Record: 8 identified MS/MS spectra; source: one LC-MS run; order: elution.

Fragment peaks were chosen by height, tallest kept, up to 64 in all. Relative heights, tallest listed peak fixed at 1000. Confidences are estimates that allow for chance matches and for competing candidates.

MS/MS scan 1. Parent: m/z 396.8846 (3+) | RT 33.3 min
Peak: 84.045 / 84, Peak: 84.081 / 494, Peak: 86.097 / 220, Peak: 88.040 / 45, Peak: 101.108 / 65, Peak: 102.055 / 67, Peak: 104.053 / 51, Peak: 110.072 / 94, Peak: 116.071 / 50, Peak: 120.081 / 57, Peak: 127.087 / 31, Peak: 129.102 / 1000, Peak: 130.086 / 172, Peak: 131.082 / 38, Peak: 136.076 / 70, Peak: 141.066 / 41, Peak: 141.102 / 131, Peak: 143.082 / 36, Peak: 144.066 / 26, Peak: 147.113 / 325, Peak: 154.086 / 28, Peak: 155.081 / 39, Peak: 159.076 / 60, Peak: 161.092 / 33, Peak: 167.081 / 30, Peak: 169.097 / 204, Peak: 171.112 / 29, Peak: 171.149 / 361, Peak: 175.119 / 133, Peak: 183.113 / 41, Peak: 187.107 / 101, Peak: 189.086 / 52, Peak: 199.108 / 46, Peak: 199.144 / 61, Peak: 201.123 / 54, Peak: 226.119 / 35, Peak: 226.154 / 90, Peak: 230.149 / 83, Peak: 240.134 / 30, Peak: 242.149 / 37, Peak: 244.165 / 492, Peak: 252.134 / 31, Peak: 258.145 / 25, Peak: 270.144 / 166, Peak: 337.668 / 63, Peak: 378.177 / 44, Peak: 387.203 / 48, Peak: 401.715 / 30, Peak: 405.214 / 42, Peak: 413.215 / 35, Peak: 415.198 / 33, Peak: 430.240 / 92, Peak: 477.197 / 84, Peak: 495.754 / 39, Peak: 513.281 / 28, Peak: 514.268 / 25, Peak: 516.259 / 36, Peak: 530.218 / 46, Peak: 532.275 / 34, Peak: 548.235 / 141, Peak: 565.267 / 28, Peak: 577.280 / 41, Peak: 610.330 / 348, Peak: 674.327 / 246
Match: VVSTKPM[+15.9949]PGTR (99%)
Matched peaks:
  84.081 immonium K-17
  171.149 a2
  610.330 y6-64
  674.327 y6
  175.119 y1
  430.240 y4
  101.108 immonium K
  337.668 y6^2+
  199.144 b2
  104.053 immonium M
  577.280 y5
  495.754 y9^2+
  413.215 y4-17
  401.715 y7^2+
  513.281 y5-64

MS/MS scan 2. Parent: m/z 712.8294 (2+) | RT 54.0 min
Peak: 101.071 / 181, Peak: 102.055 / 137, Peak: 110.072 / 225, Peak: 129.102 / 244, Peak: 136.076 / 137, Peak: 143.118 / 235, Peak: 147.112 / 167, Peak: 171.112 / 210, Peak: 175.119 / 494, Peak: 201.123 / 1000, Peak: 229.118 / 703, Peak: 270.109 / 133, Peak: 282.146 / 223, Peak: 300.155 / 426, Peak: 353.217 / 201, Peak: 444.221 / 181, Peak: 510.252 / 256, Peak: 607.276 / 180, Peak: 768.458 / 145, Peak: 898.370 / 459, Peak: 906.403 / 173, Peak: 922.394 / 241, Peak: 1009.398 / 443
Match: EVAVQDGTDYAEK (90%)
Matched peaks:
  201.123 a2
  229.118 b2
  898.370 y8
  1009.398 y9-17
  300.155 b3
  510.252 y4
  129.102 y1-18
  143.118 VA-28 internal
  282.146 b3-18
  171.112 VA internal
  101.071 immonium Q
  607.276 y5-18
  147.112 y1
  136.076 immonium Y
  102.055 a1

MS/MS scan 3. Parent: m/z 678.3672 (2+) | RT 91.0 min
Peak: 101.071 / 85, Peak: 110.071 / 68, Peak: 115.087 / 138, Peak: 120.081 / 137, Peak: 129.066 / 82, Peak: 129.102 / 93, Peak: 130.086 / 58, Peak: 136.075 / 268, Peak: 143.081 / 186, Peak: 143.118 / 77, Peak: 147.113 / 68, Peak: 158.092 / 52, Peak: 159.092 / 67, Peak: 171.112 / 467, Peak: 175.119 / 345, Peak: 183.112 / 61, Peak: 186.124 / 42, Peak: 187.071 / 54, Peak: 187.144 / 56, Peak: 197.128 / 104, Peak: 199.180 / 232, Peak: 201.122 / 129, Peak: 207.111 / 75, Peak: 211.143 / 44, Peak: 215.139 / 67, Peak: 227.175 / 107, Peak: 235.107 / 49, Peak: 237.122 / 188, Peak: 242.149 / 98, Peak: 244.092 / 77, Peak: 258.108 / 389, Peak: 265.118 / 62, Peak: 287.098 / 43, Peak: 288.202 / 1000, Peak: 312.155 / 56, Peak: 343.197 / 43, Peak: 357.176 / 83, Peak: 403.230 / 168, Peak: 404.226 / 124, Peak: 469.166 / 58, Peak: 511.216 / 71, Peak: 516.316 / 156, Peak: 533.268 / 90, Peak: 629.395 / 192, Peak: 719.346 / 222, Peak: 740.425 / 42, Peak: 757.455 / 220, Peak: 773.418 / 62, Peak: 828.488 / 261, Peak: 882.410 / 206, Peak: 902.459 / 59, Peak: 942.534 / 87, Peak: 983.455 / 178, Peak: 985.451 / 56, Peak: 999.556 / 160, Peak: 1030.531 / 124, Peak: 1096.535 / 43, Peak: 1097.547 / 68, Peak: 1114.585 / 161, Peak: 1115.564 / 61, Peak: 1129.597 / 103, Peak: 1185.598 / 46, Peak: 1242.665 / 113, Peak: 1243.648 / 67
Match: LGADGNAQLLDIR (99%)
Matched peaks:
  288.202 y2
  171.112 b2
  175.119 y1
  828.488 y7
  199.180 LL-28 internal
  757.455 y6
  629.395 y5
  403.230 y3
  1114.585 y10
  999.556 y9
  516.316 y4
  227.175 LL internal
  242.149 b3
  942.534 y8
  101.071 immonium Q
  357.176 b4
  129.066 GA internal
  143.118 a2
  244.092 GAD internal
  511.216 b6-17
  1097.547 y10-17
  187.071 AD internal
  158.092 y1-17
  287.098 DGN internal
  740.425 y6-17

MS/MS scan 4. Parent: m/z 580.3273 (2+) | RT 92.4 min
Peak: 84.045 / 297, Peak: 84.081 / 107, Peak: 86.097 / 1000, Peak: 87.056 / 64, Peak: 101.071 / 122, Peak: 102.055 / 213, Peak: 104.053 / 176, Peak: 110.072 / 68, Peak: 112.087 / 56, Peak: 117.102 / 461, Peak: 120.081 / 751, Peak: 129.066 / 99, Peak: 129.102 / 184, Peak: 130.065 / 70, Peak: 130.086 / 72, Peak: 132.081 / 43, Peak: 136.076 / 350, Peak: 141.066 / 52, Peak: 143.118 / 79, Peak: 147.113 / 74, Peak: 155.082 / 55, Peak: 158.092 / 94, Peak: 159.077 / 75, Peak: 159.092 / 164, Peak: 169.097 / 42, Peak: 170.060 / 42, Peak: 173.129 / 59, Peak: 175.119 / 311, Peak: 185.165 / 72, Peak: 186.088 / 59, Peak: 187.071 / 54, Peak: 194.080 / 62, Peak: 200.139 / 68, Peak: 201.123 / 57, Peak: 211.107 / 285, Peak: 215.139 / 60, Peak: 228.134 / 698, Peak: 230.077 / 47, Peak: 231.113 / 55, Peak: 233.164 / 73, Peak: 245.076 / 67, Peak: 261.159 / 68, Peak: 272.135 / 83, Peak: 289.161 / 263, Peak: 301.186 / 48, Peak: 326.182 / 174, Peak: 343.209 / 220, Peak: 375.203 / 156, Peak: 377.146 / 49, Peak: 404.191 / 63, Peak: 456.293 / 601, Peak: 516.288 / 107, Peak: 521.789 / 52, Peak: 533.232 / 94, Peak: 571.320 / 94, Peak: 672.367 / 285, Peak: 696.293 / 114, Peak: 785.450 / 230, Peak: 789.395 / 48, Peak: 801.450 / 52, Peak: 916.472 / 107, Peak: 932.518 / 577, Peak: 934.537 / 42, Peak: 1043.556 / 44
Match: VQFLTDIPAR (99%)
Matched peaks:
  86.097 immonium L/I
  120.081 immonium F
  228.134 b2
  456.293 y4
  932.518 y8
  175.119 y1
  84.045 immonium Q-17
  672.367 y6
  211.107 b2-17
  785.450 y7
  343.209 y3
  326.182 y3-17
  375.203 b3
  101.071 immonium Q
  158.092 y1-17
  571.320 y5
  233.164 FL-28 internal
  200.139 a2
  261.159 FL internal
  215.139 LT internal
  112.087 immonium R-17
  521.789 y9-18^2+
  1043.556 y9-17
  169.097 PA internal

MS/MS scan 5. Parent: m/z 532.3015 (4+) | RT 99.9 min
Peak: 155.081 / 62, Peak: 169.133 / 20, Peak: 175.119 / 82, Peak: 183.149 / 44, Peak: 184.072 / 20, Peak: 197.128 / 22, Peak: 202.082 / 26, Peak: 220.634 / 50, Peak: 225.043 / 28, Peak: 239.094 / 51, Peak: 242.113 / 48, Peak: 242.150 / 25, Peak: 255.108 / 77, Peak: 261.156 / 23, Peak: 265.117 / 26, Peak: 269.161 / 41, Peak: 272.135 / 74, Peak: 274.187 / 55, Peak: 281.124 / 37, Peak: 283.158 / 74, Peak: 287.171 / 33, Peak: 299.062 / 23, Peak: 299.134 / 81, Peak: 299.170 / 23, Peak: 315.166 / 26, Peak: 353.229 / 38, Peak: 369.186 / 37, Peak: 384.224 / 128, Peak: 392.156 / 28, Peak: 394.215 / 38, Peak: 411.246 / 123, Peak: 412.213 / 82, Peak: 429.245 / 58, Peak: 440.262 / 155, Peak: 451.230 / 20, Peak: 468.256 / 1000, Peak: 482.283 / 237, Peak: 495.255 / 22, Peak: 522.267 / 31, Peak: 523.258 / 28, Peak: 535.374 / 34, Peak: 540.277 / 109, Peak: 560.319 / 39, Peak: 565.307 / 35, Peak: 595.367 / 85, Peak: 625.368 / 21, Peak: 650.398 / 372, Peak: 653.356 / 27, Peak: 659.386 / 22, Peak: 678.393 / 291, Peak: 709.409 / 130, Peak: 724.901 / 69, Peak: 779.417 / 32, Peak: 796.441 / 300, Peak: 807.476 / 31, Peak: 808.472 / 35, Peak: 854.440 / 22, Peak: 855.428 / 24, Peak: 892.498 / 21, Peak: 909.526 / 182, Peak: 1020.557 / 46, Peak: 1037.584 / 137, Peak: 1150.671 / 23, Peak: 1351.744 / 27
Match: DRPVPIPGSGLQLSNIAHVR (99%)
Matched peaks:
  468.256 b4
  650.398 a6
  796.441 y7
  678.393 b6
  482.283 y4
  909.526 y8
  440.262 a4
  1037.584 y9
  709.409 y6
  384.224 y10^3+
  411.246 y3
  540.277 PGSGLQ internal
  595.367 y5
  175.119 y1
  299.134 PGSG internal
  255.108 b2-17
  283.158 b5^2+
  272.135 b2
  724.901 y14^2+
  155.081 PG internal
  274.187 y2
  242.113 PGS internal
  1020.557 y9-17
  353.229 RPV internal
  369.186 b3
  565.307 b5
  779.417 y7-17
  1351.744 y13
  202.082 SN internal
  315.166 LSN internal
  242.150 LQ internal
  299.170 GLQ internal
  1150.671 y10
  197.128 PV internal
  892.498 y8-17
  169.133 PV-28 internal
  451.230 b4-17
  184.072 SN-18 internal

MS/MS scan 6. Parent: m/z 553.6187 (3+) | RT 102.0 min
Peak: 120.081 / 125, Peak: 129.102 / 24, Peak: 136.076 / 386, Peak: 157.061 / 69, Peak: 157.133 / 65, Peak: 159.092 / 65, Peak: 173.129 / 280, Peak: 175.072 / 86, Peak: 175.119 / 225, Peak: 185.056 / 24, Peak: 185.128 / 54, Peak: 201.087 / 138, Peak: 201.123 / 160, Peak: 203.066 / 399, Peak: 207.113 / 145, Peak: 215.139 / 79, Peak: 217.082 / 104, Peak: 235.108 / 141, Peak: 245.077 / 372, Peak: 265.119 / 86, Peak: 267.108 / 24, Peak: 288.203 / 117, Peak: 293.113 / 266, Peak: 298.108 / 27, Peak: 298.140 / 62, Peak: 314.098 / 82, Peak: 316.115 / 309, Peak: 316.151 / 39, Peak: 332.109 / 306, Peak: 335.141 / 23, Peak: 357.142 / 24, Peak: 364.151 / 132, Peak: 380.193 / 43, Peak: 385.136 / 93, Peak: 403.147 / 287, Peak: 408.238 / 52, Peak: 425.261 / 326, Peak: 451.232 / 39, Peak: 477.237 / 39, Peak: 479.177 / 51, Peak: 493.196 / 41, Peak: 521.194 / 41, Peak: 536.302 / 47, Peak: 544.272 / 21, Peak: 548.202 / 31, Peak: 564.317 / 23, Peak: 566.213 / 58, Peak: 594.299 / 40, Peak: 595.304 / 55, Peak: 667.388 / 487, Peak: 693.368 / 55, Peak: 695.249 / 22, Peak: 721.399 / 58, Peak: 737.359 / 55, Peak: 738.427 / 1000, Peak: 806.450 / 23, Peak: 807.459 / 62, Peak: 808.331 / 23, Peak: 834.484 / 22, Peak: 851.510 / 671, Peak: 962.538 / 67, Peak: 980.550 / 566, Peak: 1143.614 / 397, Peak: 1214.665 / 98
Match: ISDEAYEIALEHIR (99%)
Matched peaks:
  738.427 y6
  851.510 y7
  980.550 y8
  667.388 y5
  203.066 SD internal
  1143.614 y9
  136.076 immonium Y
  245.077 DE internal
  425.261 y3
  316.115 DEA internal
  332.109 SDE internal
  403.147 SDEA internal
  173.129 a2
  293.113 YE internal
  175.119 y1
  201.123 b2
  207.113 AY-28 internal
  235.108 AY internal
  201.087 EA internal
  364.151 EAY internal
  288.203 y2
  217.082 DE-28 internal
  1214.665 y10
  265.119 YE-28 internal
  175.072 SD-28 internal
  314.098 SDE-18 internal
  962.538 y8-18
  157.133 IA-28 internal
  298.140 b3-18
  721.399 y6-17
  185.128 IA internal
  408.238 y3-17
  479.177 DEAY internal
  380.193 LEH internal
  493.196 EAYE internal
  477.237 AYEI internal
  316.151 b3
  451.232 ALEH internal
  267.108 EH internal
  185.056 SD-18 internal
  808.331 b7
  834.484 y7-17

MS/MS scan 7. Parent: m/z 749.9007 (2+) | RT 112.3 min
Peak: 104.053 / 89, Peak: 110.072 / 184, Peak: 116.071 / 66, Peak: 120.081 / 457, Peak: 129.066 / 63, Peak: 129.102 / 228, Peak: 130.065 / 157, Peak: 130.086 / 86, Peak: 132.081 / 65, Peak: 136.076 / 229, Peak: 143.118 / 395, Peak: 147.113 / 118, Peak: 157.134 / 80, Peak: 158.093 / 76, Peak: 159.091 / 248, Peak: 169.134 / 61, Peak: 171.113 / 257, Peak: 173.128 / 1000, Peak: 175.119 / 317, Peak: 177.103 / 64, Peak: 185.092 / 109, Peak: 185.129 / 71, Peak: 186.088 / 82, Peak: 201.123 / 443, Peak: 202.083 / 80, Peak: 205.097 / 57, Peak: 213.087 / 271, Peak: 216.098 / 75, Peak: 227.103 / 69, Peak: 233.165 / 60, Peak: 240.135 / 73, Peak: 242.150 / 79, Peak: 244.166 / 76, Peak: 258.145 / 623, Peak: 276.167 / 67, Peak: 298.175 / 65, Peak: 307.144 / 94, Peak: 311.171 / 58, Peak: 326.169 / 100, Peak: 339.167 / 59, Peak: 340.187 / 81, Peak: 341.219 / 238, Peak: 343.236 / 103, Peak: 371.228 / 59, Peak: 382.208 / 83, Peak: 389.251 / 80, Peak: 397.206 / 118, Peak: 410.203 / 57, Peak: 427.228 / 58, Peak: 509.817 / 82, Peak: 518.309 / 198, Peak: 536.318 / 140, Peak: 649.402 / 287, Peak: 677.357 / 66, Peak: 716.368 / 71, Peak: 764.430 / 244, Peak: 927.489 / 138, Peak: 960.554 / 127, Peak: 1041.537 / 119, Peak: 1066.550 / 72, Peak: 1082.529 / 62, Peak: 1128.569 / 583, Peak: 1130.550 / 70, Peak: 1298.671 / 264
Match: SIGISNYDIFLTR (99%)
Matched peaks:
  173.128 a2
  258.145 b3
  1128.569 y9
  120.081 immonium F
  201.123 b2
  143.118 IG-28 internal
  175.119 y1
  649.402 y5
  1298.671 y11
  171.113 IG internal
  764.430 y6
  136.076 immonium Y
  518.309 y4-18
  536.318 y4
  927.489 y7
  1041.537 y8
  343.236 a4
  389.251 y3
  202.083 SN internal
  158.093 y1-17
  240.135 b3-18
  276.167 y2
  371.228 b4

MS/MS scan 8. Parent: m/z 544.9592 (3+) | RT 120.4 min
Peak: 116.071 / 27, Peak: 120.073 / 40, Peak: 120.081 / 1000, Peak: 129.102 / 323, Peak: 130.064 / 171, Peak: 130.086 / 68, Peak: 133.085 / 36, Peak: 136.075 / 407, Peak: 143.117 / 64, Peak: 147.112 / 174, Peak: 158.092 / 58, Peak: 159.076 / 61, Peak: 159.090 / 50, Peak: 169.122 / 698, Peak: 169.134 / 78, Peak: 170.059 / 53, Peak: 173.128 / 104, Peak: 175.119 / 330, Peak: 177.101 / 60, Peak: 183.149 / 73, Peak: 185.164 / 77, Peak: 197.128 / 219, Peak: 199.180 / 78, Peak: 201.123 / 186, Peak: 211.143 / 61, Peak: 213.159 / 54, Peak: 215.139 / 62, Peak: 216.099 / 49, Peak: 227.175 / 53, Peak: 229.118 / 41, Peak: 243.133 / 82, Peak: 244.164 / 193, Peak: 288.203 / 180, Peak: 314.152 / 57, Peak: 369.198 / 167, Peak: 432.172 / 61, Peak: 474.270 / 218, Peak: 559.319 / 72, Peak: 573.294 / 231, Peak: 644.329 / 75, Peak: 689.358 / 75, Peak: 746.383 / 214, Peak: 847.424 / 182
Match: MSIIEVLTGSQGEIR (90%)
Matched peaks:
  175.119 y1
  474.270 y4
  746.383 y7
  847.424 y8
  288.203 y2
  689.358 y6
  158.092 y1-17
  314.152 b3-18

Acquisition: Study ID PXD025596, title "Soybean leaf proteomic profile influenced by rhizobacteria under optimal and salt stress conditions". Material from Glycine max was analysed. Sample details: material: leaf; setting: growth chamber, vermiculite; time: 28 days after planting. The digesting enzyme was trypsin. The mass spectrometer used for acquisition was Q Exactive HF.